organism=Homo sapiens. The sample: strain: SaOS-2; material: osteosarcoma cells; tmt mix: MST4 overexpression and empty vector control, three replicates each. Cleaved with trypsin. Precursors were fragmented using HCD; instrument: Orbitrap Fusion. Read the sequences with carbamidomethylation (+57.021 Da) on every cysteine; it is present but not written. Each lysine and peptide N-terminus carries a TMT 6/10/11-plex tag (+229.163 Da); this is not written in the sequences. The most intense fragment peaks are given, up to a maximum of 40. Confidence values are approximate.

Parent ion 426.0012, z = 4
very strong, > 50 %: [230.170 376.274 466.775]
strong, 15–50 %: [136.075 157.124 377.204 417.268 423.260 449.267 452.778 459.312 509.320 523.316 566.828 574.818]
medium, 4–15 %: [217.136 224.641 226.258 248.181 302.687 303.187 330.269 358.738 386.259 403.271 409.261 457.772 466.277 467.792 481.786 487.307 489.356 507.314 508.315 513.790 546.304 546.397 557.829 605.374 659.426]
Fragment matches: 376.27 [y1+ +K], 489.36 [y2+ +L], 377.20 [b1+ +M[Oxidation]], 449.27 [b3++ +YK], 513.79 [b4++ +E], 136.08 [immonium Y], 230.17 [whole tag]
Candidates, best first: {"M[Oxidation]YKEEGLK": 0.99}
Formula: C68[13C]12H132N13[15N]3O21S; Calculated mass: 1699.9787 Da; Precursor error: -1.8 ppm; Bonds covered: 5 of 7; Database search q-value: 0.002